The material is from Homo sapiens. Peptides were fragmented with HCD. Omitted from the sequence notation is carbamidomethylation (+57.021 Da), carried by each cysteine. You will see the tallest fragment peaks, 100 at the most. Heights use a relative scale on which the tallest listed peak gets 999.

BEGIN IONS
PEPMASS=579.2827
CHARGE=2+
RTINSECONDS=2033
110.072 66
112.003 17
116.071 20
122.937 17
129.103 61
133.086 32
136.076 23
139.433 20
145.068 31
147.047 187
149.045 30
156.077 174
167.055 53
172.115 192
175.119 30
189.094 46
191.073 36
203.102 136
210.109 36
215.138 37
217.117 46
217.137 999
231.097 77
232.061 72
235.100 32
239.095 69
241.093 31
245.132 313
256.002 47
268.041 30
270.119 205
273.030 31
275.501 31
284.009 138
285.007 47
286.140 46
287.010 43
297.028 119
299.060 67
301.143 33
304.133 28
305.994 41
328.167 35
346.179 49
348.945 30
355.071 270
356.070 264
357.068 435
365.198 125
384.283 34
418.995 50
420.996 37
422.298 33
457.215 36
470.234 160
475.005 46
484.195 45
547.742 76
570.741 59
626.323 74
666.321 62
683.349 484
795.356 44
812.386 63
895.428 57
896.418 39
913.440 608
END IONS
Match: MITEGGVSINH - very high
Mods: none | Elemental formula: C48H80N14O17S | Precursor error: -3.3 ppm | Intensity explained: 53% | Bond coverage: 7 of 10 | Protein match: Tyrosine--tRNA ligase, mitochondrial (YARS2, Q9Y2Z4) | Protein positions: 428-438 | Neutral mass: 1156.551 Da
Peak labels:
m/z 110.072: immonium H
m/z 156.077: y(1)
m/z 203.102: int(TE-CO)
m/z 215.138: int(IT)
m/z 217.137: a(2)
m/z 231.097: int(TE)
m/z 245.132: b(2)
m/z 270.119: y(2)
m/z 328.167: b(3)-H2O
m/z 346.179: b(3)
m/z 457.215: y(9)++
m/z 470.234: y(4)
m/z 626.323: y(6)
m/z 666.321: y(7)-NH3
m/z 683.349: y(7)
m/z 795.356: y(8)-NH3
m/z 812.386: y(8)
m/z 895.428: y(9)-H2O
m/z 896.418: y(9)-NH3
m/z 913.440: y(9)